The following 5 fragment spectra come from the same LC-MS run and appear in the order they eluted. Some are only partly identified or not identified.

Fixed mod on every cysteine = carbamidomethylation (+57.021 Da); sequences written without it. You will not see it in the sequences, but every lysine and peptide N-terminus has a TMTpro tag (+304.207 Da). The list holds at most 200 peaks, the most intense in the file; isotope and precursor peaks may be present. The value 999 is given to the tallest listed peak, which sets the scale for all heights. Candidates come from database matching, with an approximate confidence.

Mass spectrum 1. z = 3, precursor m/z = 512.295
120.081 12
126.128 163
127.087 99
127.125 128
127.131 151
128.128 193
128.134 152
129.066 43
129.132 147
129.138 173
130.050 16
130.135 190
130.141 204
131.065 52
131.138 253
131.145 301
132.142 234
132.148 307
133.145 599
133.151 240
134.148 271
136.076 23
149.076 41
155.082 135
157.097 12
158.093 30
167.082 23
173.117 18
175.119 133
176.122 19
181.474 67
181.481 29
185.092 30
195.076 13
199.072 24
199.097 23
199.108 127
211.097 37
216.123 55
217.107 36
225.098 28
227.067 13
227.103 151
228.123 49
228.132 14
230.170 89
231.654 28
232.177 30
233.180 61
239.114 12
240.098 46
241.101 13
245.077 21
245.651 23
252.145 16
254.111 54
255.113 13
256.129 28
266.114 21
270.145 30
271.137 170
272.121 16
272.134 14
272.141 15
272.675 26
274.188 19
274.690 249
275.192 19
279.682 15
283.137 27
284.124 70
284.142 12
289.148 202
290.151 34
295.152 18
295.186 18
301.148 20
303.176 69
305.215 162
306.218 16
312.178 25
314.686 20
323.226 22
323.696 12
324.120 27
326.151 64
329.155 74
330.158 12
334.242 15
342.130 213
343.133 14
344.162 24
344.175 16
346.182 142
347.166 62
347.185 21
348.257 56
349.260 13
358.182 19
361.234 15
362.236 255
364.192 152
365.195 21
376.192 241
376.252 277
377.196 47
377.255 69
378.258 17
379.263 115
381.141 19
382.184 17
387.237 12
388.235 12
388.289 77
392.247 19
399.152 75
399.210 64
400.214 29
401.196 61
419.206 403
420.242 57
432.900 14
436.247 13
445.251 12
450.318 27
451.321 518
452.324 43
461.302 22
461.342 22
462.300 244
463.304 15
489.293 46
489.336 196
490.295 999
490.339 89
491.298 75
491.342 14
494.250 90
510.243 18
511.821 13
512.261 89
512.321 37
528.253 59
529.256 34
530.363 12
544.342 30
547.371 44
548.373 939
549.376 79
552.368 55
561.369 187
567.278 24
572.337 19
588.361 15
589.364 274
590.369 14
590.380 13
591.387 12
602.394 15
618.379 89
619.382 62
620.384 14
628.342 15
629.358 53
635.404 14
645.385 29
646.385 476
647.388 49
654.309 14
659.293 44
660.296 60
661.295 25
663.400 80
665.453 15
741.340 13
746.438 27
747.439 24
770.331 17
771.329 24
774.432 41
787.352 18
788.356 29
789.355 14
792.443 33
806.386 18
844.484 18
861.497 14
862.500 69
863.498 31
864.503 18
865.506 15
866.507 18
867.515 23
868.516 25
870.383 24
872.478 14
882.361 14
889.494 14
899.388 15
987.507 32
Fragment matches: 126.128 reporter | 127.087 internal GP-CO | 127.125 reporter | 127.131 reporter | 128.128 reporter | 128.134 reporter | 129.132 reporter | 129.138 reporter | 130.135 reporter | 130.141 reporter | 131.138 reporter | 131.145 reporter | 132.142 reporter | 132.148 reporter | 133.145 reporter | 133.151 reporter | 134.148 reporter | 155.082 internal GP | 157.097 internal VG | 199.108 internal PE-CO | 227.067 internal ED-H2O | 227.103 internal PE | 245.077 internal ED | 266.114 internal GPE-H2O | 274.690 y2++ | 275.192 y2++ isotope | 284.124 internal GPE | 305.215 intact tag | 306.218 intact tag isotope | 324.120 internal PED-H2O | 334.242 a1 | 342.130 internal PED | 343.133 internal PED isotope | 362.236 b1 | 399.152 internal GPED | 436.247 y5-H2O++ | 445.251 y5++ | 451.321 y1 | 452.324 y1 isotope | 462.300 a2 | 463.304 a2 isotope | 490.295 b2 | 491.298 b2 isotope | 530.363 y2-H2O | 548.373 y2 | 549.376 y2 isotope | 561.369 a3 | 572.337 b3-NH3 | 589.364 b3 | 590.369 b3 isotope | 629.358 b4-NH3 | 645.385 y3-H2O | 646.385 b4 | 647.388 b4 isotope | 663.400 y3 | 774.432 y4-H2O | 792.443 y4 | 844.484 a6 | 872.478 b6 | 889.494 y5 | 987.507 b7
ID: GQVGPEDPK
Posterior probability: 99%
Lower-ranked matches: none in contention
Theoretical neutral mass: 1533.8648 Da; Source protein: Opioid growth factor receptor (Ogfr, Q99PG2); Measured neutral mass: 1533.863 Da

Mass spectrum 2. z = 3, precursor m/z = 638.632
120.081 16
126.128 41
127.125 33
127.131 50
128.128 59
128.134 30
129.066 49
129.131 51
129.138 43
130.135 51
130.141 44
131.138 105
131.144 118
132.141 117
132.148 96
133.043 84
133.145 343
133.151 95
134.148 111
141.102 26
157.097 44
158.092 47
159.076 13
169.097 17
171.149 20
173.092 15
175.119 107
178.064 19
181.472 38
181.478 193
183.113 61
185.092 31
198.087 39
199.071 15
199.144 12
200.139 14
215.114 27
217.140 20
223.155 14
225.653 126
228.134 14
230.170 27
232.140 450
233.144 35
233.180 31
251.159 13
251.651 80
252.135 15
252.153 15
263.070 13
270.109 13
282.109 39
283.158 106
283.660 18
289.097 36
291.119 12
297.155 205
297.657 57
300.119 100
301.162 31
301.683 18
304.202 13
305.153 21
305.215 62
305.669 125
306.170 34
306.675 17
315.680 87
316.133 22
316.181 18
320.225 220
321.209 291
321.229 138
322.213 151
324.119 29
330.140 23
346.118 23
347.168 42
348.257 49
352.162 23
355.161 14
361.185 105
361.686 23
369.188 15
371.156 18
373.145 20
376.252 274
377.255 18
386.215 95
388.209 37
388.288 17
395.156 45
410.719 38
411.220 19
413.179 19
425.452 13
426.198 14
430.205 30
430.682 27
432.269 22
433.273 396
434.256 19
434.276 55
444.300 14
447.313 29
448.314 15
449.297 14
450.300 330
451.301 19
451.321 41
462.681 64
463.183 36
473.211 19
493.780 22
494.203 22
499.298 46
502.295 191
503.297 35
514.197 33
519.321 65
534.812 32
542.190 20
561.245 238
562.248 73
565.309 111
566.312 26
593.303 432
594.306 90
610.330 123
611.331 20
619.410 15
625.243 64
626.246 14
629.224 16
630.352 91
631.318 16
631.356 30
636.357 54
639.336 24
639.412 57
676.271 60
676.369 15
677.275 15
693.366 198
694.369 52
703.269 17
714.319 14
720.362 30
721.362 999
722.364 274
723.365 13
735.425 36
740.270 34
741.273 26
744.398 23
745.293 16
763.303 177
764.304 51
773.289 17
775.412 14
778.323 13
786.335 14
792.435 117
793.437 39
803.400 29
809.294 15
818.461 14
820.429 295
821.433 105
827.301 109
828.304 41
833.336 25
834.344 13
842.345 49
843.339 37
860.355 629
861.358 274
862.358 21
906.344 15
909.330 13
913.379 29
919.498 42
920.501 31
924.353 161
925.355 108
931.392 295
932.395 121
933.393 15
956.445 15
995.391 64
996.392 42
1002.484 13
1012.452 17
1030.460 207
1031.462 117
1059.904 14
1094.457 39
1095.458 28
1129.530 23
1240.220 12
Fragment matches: 126.128 reporter | 127.125 reporter | 127.131 reporter | 128.128 reporter | 128.134 reporter | 129.131 reporter | 129.138 reporter | 130.135 reporter | 130.141 reporter | 131.138 reporter | 131.144 reporter | 132.141 reporter | 132.148 reporter | 133.043 immonium C(cam) | 133.145 reporter | 133.151 reporter | 134.148 reporter | 158.092 y1-NH3 | 175.119 y1 | 215.114 y2-NH3 | 232.140 y2 | 233.144 y2 isotope | 282.109 internal PSD-H2O | 300.119 internal PSD | 305.215 intact tag | 330.140 y3-NH3 | 346.118 internal GCQ | 347.168 y3 | 348.257 a1 | 371.156 internal APSD | 376.252 b1 | 377.255 b1 isotope | 430.205 y4-CH4SO | 430.682 y8-CH4SO++ | 433.273 b2 | 434.276 b2 isotope | 462.681 y8++ | 463.183 y8++ isotope | 494.203 y4 | 561.245 y5-CH4SO | 562.248 y5-CH4SO isotope | 565.309 a3 | 566.312 a3 isotope | 593.303 b3 | 594.306 b3 isotope | 625.243 y5 | 626.246 y5 isotope | 676.271 y6-CH4SO | 677.275 y6-CH4SO isotope | 693.366 a4 | 694.369 a4 isotope | 721.362 b4 | 722.364 b4 isotope | 723.365 b4 2nd isotope | 740.270 y6 | 741.273 y6 isotope | 763.303 y7-CH4SO | 764.304 y7-CH4SO isotope | 792.435 a5 | 793.437 a5 isotope | 803.400 b5-NH3 | 809.294 y7-H2O | 820.429 b5 | 821.433 b5 isotope | 827.301 y7 | 828.304 y7 isotope | 860.355 y8-CH4SO | 861.358 y8-CH4SO isotope | 862.358 y8-CH4SO 2nd isotope | 906.344 y8-H2O | 919.498 b6 | 920.501 b6 isotope | 924.353 y8 | 925.355 y8 isotope | 931.392 y9-CH4SO | 932.395 y9-CH4SO isotope | 933.393 y9-CH4SO 2nd isotope | 995.391 y9 | 996.392 y9 isotope | 1030.460 y10-CH4SO | 1031.462 y10-CH4SO isotope | 1094.457 y10 | 1095.458 y10 isotope | 1129.530 y11-CH4SO
ID: AGCQVVAPSDMM[Oxidation]DGR
Posterior probability: 90%
Lower-ranked matches: AGCQVVAPSDM[Oxidation]MDGR 10%
The doubt is over which residue is modified.
Theoretical neutral mass: 1912.8766 Da; Measured neutral mass: 1912.874 Da

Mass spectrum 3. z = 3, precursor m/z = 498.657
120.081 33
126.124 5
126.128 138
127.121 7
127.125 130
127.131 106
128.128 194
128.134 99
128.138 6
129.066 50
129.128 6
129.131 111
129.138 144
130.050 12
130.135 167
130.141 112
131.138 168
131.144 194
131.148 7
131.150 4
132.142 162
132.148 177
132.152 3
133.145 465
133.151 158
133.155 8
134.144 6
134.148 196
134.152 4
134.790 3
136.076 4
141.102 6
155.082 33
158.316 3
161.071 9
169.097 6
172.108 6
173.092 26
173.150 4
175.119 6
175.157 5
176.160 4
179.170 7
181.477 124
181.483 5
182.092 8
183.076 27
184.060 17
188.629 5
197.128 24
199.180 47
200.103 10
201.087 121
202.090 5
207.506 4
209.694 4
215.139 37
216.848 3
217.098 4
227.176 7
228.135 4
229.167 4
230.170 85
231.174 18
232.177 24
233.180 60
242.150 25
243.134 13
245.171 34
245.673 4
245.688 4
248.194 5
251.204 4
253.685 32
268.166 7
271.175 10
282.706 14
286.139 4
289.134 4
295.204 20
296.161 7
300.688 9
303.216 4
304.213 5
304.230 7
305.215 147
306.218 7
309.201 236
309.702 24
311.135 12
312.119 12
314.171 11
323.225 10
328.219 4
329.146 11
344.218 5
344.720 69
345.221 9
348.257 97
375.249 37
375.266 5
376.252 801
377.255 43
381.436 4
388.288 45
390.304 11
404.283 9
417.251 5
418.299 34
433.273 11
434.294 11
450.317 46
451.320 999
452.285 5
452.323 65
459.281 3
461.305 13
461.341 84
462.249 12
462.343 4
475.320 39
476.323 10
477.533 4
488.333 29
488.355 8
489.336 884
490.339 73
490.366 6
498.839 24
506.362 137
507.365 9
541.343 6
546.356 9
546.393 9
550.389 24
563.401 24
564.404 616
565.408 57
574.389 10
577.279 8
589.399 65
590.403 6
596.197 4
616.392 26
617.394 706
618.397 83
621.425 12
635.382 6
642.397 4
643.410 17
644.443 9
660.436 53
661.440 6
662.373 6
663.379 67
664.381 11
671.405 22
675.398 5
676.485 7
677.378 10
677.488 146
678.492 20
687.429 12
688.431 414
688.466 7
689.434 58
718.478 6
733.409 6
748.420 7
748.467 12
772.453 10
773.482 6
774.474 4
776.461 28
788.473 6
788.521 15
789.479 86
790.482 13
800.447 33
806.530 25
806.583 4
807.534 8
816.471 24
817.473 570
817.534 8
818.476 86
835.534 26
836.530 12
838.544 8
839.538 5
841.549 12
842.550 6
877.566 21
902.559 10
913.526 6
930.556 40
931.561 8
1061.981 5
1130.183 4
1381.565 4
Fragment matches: 126.124 reporter | 126.128 reporter | 127.121 reporter | 127.125 reporter | 127.131 reporter | 128.128 reporter | 128.134 reporter | 128.138 reporter | 129.128 reporter | 129.131 reporter | 129.138 reporter | 130.135 reporter | 130.141 reporter | 131.138 reporter | 131.144 reporter | 131.148 reporter | 131.150 reporter | 132.142 reporter | 132.148 reporter | 132.152 reporter | 133.145 reporter | 133.151 reporter | 133.155 reporter | 134.144 reporter | 134.148 reporter | 134.152 reporter | 172.108 internal QA-CO | 173.092 internal AE-CO | 183.076 internal AE-H2O | 199.180 internal LL-CO | 200.103 internal QA | 201.087 internal AE | 202.090 internal AE isotope | 215.139 internal EL-CO | 227.176 internal LL | 242.150 internal IQ | 243.134 internal EL | 282.706 y2++ | 296.161 internal AEL-H2O | 305.215 intact tag | 306.218 intact tag isotope | 311.135 internal QAE-H2O | 314.171 internal AEL | 329.146 internal QAE | 348.257 a1 | 376.252 b1 | 377.255 b1 isotope | 434.294 y1-NH3 | 451.320 y1 | 452.323 y1 isotope | 461.341 a2 | 462.343 a2 isotope | 489.336 b2 | 490.339 b2 isotope | 546.393 y2-H2O | 564.404 y2 | 565.408 y2 isotope | 589.399 a3 | 590.403 a3 isotope | 617.394 b3 | 618.397 b3 isotope | 660.436 a4 | 661.440 a4 isotope | 671.405 b4-NH3 | 677.488 y3 | 678.492 y3 isotope | 688.431 b4 | 689.434 b4 isotope | 788.521 y4-H2O | 789.479 a5 | 790.482 a5 isotope | 800.447 b5-NH3 | 806.530 y4 | 807.534 y4 isotope | 817.473 b5 | 818.476 b5 isotope | 877.566 y5 | 902.559 a6 | 913.526 b6-NH3 | 930.556 b6 | 931.561 b6 isotope
ID: AIQAELLK
Posterior probability: 99%
Lower-ranked matches: none in contention
Theoretical neutral mass: 1492.9474 Da; Measured neutral mass: 1492.949 Da

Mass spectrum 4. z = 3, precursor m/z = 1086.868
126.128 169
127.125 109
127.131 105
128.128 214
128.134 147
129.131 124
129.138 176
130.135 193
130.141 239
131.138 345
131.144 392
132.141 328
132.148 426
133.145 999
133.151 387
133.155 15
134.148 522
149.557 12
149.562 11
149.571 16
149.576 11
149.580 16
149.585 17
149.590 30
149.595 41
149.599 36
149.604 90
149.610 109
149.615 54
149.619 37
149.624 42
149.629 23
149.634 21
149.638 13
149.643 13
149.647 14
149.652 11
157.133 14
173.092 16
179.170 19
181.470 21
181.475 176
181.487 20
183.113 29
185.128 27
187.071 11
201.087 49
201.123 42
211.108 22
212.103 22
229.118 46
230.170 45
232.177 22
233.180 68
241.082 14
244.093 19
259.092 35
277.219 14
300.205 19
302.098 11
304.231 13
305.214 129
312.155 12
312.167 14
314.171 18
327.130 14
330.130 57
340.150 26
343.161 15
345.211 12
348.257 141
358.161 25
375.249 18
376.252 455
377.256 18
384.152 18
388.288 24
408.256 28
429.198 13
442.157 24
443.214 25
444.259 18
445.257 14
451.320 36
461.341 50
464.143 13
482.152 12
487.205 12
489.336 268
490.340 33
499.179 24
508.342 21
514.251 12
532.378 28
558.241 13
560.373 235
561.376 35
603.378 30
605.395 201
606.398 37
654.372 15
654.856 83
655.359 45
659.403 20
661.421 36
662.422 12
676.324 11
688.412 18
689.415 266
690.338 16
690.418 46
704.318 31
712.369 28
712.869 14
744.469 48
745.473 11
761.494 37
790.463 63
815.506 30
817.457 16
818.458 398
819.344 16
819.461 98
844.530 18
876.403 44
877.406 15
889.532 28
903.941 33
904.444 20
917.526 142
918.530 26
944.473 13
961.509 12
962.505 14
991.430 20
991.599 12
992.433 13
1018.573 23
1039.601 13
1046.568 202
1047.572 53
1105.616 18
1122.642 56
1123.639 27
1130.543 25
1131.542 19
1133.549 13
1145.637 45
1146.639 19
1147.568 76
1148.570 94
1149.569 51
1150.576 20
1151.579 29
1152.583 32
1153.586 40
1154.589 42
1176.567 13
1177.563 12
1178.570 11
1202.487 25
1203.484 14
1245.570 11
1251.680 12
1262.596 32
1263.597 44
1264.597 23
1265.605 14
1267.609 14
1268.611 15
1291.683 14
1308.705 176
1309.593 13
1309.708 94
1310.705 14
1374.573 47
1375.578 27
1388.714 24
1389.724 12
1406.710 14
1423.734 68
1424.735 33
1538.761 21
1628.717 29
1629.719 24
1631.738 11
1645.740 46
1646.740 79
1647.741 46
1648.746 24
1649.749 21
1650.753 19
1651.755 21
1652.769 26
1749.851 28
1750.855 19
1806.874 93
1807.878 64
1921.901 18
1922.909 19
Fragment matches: 126.128 reporter | 127.125 reporter | 127.131 reporter | 128.128 reporter | 128.134 reporter | 129.131 reporter | 129.138 reporter | 130.135 reporter | 130.141 reporter | 131.138 reporter | 131.144 reporter | 132.141 reporter | 132.148 reporter | 133.145 reporter | 133.151 reporter | 133.155 reporter | 134.148 reporter | 157.133 internal LA-CO | 173.092 internal AE-CO | 185.128 internal LA | 187.071 internal GE | 201.087 internal AE | 201.123 internal EV-CO | 211.108 internal EV-H2O | 212.103 internal PN | 229.118 internal EV | 241.082 internal EE-H2O | 244.093 internal QD | 259.092 internal EE | 302.098 internal DGE | 305.214 intact tag | 314.171 internal LAE | 327.130 internal PND | 330.130 internal AEE | 340.150 internal EEV-H2O | 343.161 internal VQD | 348.257 a1 | 358.161 internal EEV | 376.252 b1 | 377.256 b1 isotope | 384.152 internal DGPN | 429.198 internal AEEV | 442.157 internal PNDD | 443.214 internal LAEE | 451.320 y1 | 461.341 a2 | 487.205 internal EEVE | 489.336 b2 | 490.340 b2 isotope | 499.179 internal PNDDG | 508.342 y2 | 532.378 a3 | 560.373 b3 | 561.376 b3 isotope | 605.395 y3 | 606.398 y3 isotope | 661.421 a4 | 662.422 a4 isotope | 689.415 b4 | 690.418 b4 isotope | 744.469 y4-NH3 | 745.473 y4-NH3 isotope | 761.494 y4 | 790.463 a5 | 818.458 b5 | 819.461 b5 isotope | 889.532 a6 | 917.526 b6 | 918.530 b6 isotope | 1018.573 a7 | 1039.601 y6 | 1046.568 b7 | 1047.572 b7 isotope | 1122.642 y7-CH4SO | 1123.639 y7-CH4SO isotope | 1145.637 b8 | 1146.639 b8 isotope | 1251.680 y8-CH4SO | 1308.705 y9-CH4SO | 1309.708 y9-CH4SO isotope | 1310.705 y9-CH4SO 2nd isotope | 1388.714 b10 | 1389.724 b10 isotope | 1423.734 y10-CH4SO | 1424.735 y10-CH4SO isotope | 1538.761 y11-CH4SO | 1749.851 y13-CH4SO | 1750.855 y13-CH4SO isotope | 1806.874 y14-CH4SO | 1807.878 y14-CH4SO isotope | 1921.901 y15-CH4SO | 1922.909 y15-CH4SO isotope
ID: ALAEEVEVQDGPNDDGEM[Oxidation]FMRPGK
Posterior probability: 50%
Lower-ranked matches: ALAEEVEVQDGPNDDGEMFM[Oxidation]RPGK 45%
The doubt is over which residue is modified.
Source protein: Cytochrome c1, heme protein, mitochondrial (Cyc1, Q9D0M3); Measured neutral mass: 3257.582 Da

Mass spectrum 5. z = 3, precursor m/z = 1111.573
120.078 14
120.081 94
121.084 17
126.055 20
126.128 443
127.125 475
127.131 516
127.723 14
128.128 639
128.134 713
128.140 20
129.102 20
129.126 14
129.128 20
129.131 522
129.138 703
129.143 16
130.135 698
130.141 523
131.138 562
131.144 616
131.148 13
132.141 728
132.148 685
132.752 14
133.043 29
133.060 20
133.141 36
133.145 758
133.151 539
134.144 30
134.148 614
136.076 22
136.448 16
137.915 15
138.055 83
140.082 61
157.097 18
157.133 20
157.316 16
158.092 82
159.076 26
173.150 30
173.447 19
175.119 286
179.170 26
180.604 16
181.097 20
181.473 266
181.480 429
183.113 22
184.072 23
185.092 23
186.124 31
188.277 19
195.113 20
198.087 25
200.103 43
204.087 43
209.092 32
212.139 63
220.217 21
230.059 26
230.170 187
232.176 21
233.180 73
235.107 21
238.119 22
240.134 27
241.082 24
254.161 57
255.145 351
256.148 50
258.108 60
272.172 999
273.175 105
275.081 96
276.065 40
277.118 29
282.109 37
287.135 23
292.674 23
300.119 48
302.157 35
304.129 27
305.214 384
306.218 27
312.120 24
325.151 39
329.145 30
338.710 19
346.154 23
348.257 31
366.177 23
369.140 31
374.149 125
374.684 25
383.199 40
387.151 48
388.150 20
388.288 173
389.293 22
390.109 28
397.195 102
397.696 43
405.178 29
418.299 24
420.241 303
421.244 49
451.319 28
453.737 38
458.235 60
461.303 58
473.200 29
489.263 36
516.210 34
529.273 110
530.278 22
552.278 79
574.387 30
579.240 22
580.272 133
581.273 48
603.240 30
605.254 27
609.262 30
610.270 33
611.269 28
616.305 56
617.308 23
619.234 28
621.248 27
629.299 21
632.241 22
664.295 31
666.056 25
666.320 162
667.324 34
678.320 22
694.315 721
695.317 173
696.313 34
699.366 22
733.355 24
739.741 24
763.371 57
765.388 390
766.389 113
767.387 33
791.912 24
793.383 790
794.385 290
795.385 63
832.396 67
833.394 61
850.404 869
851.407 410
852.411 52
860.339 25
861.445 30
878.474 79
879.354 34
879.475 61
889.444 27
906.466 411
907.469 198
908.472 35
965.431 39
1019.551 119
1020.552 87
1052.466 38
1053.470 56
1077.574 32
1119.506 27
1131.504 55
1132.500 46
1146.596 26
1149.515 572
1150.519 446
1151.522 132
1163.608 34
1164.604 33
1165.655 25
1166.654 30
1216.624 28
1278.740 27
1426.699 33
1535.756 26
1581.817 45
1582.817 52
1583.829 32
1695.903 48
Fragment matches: 120.081 immonium F | 121.084 immonium F isotope | 126.128 reporter | 127.125 reporter | 127.131 reporter | 128.128 reporter | 128.134 reporter | 128.140 reporter | 129.126 reporter | 129.128 reporter | 129.131 reporter | 129.138 reporter | 129.143 reporter | 130.135 reporter | 130.141 reporter | 131.138 reporter | 131.144 reporter | 131.148 reporter | 132.141 reporter | 132.148 reporter | 133.043 immonium C(cam) | 133.141 reporter | 133.145 reporter | 133.151 reporter | 134.144 reporter | 134.148 reporter | 157.097 internal PS-CO | 158.092 y1-NH3 | 159.076 internal SA | 175.119 y1 | 185.092 internal PS | 200.103 internal AQ | 235.107 internal SF | 254.161 y2-H2O | 255.145 y2-NH3 | 256.148 y2-NH3 isotope | 258.108 internal QE | 272.172 y2 | 273.175 y2 isotope | 275.081 internal CN | 277.118 internal EF | 282.109 internal PSD-H2O | 287.135 internal SAQ | 300.119 internal PSD | 305.214 intact tag | 306.218 intact tag isotope | 329.145 internal AQE | 374.149 internal CNV | 383.199 y3-H2O | 387.151 internal PSDS | 388.150 internal PSDS isotope | 405.178 internal QEF | 420.241 b1 | 421.244 b1 isotope | 458.235 y4 | 529.273 y5 | 530.278 y5 isotope | 552.278 a2 | 580.272 b2 | 581.273 b2 isotope | 616.305 y6 | 617.308 y6 isotope | 621.248 internal PSDSFS | 666.320 a3 | 667.324 a3 isotope | 694.315 b3 | 695.317 b3 isotope | 763.371 y7 | 765.388 a4 | 766.389 a4 isotope | 767.387 a4 2nd isotope | 793.383 b4 | 794.385 b4 isotope | 795.385 b4 2nd isotope | 832.396 y8-H2O | 833.394 y8-H2O isotope | 850.404 y8 | 851.407 y8 isotope | 852.411 y8 2nd isotope | 878.474 a5 | 879.475 a5 isotope | 889.444 b5-NH3 | 906.466 b5 | 907.469 b5 isotope | 908.472 b5 2nd isotope | 965.431 y9 | 1019.551 b6 | 1020.552 b6 isotope | 1052.466 y10 | 1131.504 y11-H2O | 1132.500 y11-H2O isotope | 1149.515 y11 | 1150.519 y11 isotope | 1151.522 y11 2nd isotope | 1163.608 b8 | 1164.604 b8 isotope | 1216.624 b9-H2O | 1581.817 y12 | 1582.817 y12 isotope | 1583.829 y12 2nd isotope
ID: DCNVILGSAQEFLKPSDSFSAGEPR
Posterior probability: 99%
Lower-ranked matches: none in contention
Theoretical neutral mass: 3331.7004 Da; Measured neutral mass: 3331.697 Da

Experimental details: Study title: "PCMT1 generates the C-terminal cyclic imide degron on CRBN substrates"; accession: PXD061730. Species in the dataset: Homo sapiens and Mus musculus. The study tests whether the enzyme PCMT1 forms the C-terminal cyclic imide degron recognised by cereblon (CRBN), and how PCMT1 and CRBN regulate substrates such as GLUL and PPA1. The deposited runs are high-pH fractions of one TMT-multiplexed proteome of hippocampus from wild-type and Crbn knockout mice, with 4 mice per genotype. Sample details: run type: fraction series; material: hippocampus; tmt channels: wild type and Crbn knockout mice (4 each); fraction: 14. Cleaved with trypsin. Spectra from Orbitrap Eclipse, fragmentation method HCD.